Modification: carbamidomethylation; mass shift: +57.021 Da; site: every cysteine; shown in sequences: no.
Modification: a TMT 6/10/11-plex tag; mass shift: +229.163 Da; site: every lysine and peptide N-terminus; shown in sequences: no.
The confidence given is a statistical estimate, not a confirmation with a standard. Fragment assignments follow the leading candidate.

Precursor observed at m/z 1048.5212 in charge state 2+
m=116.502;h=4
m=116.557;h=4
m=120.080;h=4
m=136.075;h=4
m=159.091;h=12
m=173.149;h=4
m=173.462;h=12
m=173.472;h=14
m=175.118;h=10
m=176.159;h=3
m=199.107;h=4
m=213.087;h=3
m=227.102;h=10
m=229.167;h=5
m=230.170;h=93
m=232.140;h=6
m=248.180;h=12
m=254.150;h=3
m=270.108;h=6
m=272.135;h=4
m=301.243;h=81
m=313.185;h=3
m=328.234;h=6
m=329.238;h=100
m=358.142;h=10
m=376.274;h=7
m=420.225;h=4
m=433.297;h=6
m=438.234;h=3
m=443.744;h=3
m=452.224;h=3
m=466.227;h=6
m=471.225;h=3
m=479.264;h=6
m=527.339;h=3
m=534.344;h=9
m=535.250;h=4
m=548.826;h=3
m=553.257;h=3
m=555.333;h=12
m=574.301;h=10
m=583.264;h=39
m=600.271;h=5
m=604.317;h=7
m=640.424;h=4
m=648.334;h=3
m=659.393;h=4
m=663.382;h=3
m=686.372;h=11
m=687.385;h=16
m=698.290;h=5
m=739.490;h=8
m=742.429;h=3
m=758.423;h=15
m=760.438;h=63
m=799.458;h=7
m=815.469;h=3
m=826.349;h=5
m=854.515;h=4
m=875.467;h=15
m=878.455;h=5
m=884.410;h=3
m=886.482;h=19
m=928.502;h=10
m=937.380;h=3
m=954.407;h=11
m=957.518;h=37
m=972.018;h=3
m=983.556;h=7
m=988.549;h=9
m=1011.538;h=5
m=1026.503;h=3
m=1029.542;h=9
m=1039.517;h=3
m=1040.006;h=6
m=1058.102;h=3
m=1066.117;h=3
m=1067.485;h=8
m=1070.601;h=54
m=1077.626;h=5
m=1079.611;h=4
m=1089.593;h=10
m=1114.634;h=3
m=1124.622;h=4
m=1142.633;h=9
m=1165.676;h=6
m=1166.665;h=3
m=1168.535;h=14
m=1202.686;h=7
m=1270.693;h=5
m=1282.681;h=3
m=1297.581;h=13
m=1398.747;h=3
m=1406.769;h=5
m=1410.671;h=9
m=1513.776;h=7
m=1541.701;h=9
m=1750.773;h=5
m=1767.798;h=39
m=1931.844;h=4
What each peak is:
immonium Y	136.08
y1	175.12
int. PE-28	199.11
int. PE	227.10
cleaved tag	230.17
y2-17	272.14
a1	301.24
b1	329.24
int. PEM	358.14
y3	452.22
int. PEML	471.23
a3	527.34
b3	555.33
y4	583.26
int. PEMLE	600.27
b4	686.37
y5	698.29
b5	799.46
y6	826.35
y14^2	884.41
b6	928.50
y7-17	937.38
y7	954.41
b7-18	1011.54
b7	1029.54
precursor-18^2	1039.52
precursor-17^2	1040.01
y8	1067.49
a8	1114.63
b8-18	1124.62
b8	1142.63
y9	1168.54
b9	1270.69
y10	1297.58
b10	1398.75
y11	1410.67
b11	1513.78
y12	1541.70
y14-17	1750.77
y14	1767.80
Ranked matches:
* VPEMLETIQQDMYNR (confidence 99%)
Modified residues: only the fixed ones
Chemical formula: C87[13C]4H147N22[15N]O29S2
Backbone bonds with an ion: 12 of 14
Protein: proline--tRNA ligase (CTHT_0036140, G0S7A3)
Residues: 426-440
Taxon: Chaetomium thermophilum
Measured neutral mass: 2095.028 Da

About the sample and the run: The specimen is from Thermochaetoides thermophila. Recorded for this sample: strain: CGMCC 3.17990; material: mycelium; medium: CCM medium; time: 3 days growth; temperature: 30, 50 and 55 °C mixed in one TMT set; fraction: 2. The digesting enzyme was trypsin. Instrument and fragmentation method: Q Exactive Plus, HCD.